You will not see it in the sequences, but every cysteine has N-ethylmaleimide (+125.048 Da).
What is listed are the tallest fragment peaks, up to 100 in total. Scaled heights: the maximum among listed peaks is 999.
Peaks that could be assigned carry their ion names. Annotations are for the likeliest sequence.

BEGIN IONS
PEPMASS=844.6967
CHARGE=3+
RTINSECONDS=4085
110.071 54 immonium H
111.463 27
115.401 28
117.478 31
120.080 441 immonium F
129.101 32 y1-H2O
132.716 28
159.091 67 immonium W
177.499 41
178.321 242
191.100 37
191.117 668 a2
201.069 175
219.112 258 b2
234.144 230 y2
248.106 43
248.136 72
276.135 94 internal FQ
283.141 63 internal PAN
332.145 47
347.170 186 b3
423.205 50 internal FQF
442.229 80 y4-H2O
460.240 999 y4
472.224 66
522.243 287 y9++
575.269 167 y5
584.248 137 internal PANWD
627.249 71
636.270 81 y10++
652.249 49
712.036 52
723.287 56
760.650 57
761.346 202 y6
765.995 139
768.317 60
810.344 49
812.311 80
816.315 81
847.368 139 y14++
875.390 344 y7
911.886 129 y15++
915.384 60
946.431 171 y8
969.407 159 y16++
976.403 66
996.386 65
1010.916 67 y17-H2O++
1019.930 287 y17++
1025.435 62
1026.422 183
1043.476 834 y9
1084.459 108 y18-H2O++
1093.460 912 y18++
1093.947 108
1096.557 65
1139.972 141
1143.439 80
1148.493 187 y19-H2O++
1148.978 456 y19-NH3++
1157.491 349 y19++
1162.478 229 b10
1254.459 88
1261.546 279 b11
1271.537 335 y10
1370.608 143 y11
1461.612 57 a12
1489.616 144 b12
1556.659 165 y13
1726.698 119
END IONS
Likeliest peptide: AFQFTDEHGEVCPANWDPESK, 0.99
Elemental formula: C112H154N28O38S; Precursor mass error: -0.7 ppm; Cleavages seen: 16 of 20; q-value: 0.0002

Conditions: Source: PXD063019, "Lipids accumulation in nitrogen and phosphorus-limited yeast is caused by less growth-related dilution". Species in the dataset: Yarrowia lipolytica and Rhodotorula toruloides. The sample: strain: IFO0880; material: cells; method: label-free data-dependent acquisition, Orbitrap Fusion Lumos. Protease for the digest: trypsin. The fragmentation method was HCD.